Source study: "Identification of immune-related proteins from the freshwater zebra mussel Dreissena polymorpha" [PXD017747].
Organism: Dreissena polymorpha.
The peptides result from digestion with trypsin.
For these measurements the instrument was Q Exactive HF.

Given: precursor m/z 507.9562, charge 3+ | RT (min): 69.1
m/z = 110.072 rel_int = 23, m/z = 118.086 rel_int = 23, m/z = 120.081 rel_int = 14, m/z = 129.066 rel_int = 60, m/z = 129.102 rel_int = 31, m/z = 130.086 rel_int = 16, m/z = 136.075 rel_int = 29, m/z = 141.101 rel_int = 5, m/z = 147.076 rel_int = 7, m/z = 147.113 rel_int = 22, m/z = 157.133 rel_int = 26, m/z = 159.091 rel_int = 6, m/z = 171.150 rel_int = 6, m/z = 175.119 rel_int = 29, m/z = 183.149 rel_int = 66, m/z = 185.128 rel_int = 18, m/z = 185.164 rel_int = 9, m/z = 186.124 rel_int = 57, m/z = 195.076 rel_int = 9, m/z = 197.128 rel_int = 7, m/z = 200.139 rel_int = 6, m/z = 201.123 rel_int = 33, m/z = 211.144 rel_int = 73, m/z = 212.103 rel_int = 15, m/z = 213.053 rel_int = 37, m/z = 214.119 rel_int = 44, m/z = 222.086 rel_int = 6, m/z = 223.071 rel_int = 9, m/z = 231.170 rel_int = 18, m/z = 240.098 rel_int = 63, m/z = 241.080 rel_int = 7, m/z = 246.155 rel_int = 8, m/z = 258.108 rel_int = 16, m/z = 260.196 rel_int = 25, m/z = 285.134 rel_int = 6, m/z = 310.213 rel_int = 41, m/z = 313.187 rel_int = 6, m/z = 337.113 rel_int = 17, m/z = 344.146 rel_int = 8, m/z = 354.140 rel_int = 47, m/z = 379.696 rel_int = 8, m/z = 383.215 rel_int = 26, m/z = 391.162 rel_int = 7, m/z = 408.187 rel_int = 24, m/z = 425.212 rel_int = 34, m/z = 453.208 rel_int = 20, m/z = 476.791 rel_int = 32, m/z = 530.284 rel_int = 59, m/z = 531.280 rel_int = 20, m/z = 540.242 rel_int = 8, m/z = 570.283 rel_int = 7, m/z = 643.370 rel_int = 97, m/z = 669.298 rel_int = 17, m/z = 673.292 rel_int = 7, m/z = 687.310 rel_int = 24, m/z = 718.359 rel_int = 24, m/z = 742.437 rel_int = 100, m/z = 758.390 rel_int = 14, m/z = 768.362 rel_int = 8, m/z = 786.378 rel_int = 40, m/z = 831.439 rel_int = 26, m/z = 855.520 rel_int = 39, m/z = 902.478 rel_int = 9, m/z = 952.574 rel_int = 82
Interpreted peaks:
ion	m/z
y1 +R	175.119
y2 +A	246.155
y3 +H	383.215
y4 +F	530.284
y5 +I	643.370
y6 +V	742.437
y7 +L	855.520
y8 +P	952.574
y8^2	476.791
b2 +EQ	258.108
b5 +NVV	570.283
b2-H2O	240.098
b2-NH3	241.080
b3-H2O	354.140
b4-H2O	453.208
int. VPL	310.213
int. NVV	313.187
imm(H)	110.072
imm(F)	120.081
Assignment: EQNVVPLVIFHAR (very high, 99%)
PTMs: none
Elemental formula: C70H112N20O18
Matched intensity: 43%
Cleavages seen: 9 of 12
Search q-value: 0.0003
From protein: C1q domain-containing protein (DPMN_192666, A0A9D3Y545)
Position in protein: 128-140
Organism: Dreissena polymorpha
Neutral mass: 1520.847 Da